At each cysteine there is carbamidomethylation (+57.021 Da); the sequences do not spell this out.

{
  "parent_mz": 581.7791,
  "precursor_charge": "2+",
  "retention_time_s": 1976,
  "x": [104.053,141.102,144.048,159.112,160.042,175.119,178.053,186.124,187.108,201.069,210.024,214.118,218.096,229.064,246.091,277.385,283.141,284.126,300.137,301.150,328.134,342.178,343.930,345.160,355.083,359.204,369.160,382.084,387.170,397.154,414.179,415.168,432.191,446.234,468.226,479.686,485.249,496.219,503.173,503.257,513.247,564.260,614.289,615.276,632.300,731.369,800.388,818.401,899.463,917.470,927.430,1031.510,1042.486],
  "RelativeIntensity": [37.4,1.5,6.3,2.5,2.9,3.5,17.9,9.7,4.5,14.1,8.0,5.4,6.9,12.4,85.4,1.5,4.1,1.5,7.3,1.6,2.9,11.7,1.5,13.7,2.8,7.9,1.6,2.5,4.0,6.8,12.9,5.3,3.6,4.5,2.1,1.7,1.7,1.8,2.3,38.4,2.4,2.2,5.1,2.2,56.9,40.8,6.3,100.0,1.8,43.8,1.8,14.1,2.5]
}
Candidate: MNVSVEGSPSR (confidence 99%)
Modified residues: none | Chemical formula: C46H79N15O18S | Precursor mass error: -1.0 ppm | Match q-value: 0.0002 | Order not shown by the fragments: P9-S10
Peak identities: 175.119 y(1), 359.204 y(3), 446.234 y(4), 503.257 y(5), 632.300 y(6), 731.369 y(7), 818.401 y(8), 917.470 y(9), 1031.510 y(10), 246.091 b(2), 345.160 b(3), 432.191 b(4), 342.178 y(3)-17, 485.249 y(5)-18, 614.289 y(6)-18, 615.276 y(6)-17, 800.388 y(8)-18, 899.463 y(9)-18, 229.064 b(2)-17, 328.134 b(3)-17, 414.179 b(4)-18, 415.168 b(4)-17, 513.247 b(5)-18, 218.096 a(2), 159.112 int VS-28, 186.124 int NV-28, 187.108 int VS, 214.118 int NV, 283.141 int NVS-18, 301.150 int NVS, 104.053 Imm-M

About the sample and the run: The digest was prepared with trypsin. Measured on Q Exactive (HCD).